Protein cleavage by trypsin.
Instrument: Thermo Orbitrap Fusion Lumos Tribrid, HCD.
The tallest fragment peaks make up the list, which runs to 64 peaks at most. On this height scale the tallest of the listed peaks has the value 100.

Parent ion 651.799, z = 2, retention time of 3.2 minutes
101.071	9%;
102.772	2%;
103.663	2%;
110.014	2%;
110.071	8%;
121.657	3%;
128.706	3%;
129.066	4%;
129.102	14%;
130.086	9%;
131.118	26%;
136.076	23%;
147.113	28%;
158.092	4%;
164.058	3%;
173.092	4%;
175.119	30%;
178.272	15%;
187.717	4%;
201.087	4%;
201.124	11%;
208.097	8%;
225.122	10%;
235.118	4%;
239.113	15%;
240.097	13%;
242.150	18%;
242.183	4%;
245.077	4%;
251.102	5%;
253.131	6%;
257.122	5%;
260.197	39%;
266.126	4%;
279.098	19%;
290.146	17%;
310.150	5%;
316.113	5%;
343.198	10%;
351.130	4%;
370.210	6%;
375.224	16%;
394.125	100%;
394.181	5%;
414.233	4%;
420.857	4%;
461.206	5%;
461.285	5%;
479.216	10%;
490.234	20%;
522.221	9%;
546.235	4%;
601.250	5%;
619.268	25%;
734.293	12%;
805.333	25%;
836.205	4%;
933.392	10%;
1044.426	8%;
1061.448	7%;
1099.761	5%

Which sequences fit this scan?
LQQQADEAEDR [0.99]

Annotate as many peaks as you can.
[(101.071, "imm Q"), (158.092, "y1-NH3"), (175.119, "y1"), (225.122, "b2-NH3"), (242.150, "b2"), (290.146, "y2"), (316.113, "int(ADE)"), (370.210, "b3"), (522.221, "y9-H2O 2+"), (619.268, "y5"), (734.293, "y6"), (805.333, "y7"), (933.392, "y8"), (1044.426, "y9-NH3"), (1061.448, "y9")]